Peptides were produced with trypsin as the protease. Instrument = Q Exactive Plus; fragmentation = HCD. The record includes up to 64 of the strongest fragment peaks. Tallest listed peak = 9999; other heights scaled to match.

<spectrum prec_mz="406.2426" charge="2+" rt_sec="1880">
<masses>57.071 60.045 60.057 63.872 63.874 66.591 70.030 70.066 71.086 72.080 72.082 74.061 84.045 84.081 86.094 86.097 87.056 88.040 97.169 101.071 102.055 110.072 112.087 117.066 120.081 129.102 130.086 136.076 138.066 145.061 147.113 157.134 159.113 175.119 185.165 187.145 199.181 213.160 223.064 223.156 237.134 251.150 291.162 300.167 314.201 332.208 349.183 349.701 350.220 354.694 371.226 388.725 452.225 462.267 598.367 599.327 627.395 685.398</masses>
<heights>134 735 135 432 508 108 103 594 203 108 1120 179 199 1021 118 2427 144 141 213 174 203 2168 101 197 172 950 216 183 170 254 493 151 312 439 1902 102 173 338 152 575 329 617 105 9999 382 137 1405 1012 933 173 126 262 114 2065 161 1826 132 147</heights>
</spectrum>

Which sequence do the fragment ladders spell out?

With m/z 406.2426 and charge 2+, the precursor has a neutral mass of 810.471 Da.

y ladder as read from the C-terminus, with water plus a proton (19.018) as the base:
y1 175.119: +156.101 = R
y3 349.183: +174.064 = maybe S + S
y4 462.267: +113.084 = L/I
y5 599.327: +137.060 = H
Intact peptide (MH+) less the final y ion: 212.15 = a gap that may be L/I + V (this step gives no order)

b ladder, starting at 1.007 for a proton, read from the N-terminus:
b2 213.160: +212.153 = a gap that may be L/I + V (this step gives no order)
b3 350.220: +137.060 = H

Reading, N- to C-terminus: [212.153 Da]HL[174.064 Da]R (unresolved stretches are given as masses). Read L as L or I.

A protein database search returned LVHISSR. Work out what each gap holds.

212.153 Da is LV, whose residues add up to 212.152.
174.064 Da is SS, whose residues add up to 174.064.
The whole peptide comes to 810.471 Da, against 810.471 measured.

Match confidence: firm
Assignments:
- y(1), 175.119
- y(3), 349.183
- y(4), 462.267
- y(5), 599.327
- y(5)^2, 300.167
- y(6)^2, 349.701
- b(2), 213.160
- b(3), 350.220
- y(5)-18^2, 291.162
- b(3)-18, 332.208
- a(2), 185.165
- internal-HI-28, 223.156
- internal-VH, 237.134
- internal-HI, 251.150
- imm. S, 60.045
- imm. V, 72.082
- imm. L/I, 86.097
- imm. H, 110.072
- imm. R-17, 112.087